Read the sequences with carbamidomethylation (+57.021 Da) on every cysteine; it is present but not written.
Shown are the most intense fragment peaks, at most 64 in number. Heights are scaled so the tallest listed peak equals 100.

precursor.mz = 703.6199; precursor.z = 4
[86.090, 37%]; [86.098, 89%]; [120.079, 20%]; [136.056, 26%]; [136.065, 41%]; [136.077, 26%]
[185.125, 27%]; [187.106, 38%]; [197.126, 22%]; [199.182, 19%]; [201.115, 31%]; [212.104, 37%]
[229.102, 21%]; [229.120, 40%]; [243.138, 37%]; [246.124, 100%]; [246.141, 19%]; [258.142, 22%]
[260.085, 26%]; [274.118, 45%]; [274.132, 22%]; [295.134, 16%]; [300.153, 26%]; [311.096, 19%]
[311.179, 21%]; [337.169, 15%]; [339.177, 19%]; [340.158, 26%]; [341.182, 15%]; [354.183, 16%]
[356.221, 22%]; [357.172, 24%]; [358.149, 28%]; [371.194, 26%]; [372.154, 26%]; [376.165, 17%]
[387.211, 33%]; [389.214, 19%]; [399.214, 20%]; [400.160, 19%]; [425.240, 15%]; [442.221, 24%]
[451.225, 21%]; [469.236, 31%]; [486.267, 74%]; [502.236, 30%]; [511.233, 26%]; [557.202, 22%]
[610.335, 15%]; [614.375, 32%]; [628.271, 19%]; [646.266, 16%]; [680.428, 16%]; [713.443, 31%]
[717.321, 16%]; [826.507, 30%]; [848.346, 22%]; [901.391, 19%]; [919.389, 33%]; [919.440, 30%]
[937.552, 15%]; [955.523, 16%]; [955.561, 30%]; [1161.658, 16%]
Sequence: CIIDSSGDALAAALDVGNIELVKPNQK
ID confidence: probable
Modifications: only the fixed ones; Calculated monoisotopic mass: 2810.4484 Da; Mass error: +0.7 ppm; Share of listed intensity explained: 37%; Precursor neutral mass: 2810.450 Da; Residues the ladder does not order: C1-I2, S5-D8, L10-I19, V22-K23, N25-K27
Peaks accounted for:
  389.214 y3
  486.267 y4
  713.443 y6
  826.507 y7
  955.561 y8
  274.118 b2
  387.211 b3
  502.236 b4
  848.346 b8
  919.389 b9
  258.142 y2-NH3
  469.236 y4-NH3
  937.552 y8-H2O
  246.124 a2
  356.221 int IEL
  371.194 int DALA
  86.098 immonium L/I

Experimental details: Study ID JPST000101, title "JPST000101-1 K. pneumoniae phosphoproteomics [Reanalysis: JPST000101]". Source organism: Klebsiella pneumoniae. Phosphoproteomics of bacteria using a phosphopeptide enrichment protocol designed to identify over 1000 phosphopeptides from a single bacterial sample, used to define serine/threonine phosphorylation motifs. Sample details: extract: phosphopeptide enrichment. Digestion: trypsin. Instrument of acquisition: TripleTOF 5600.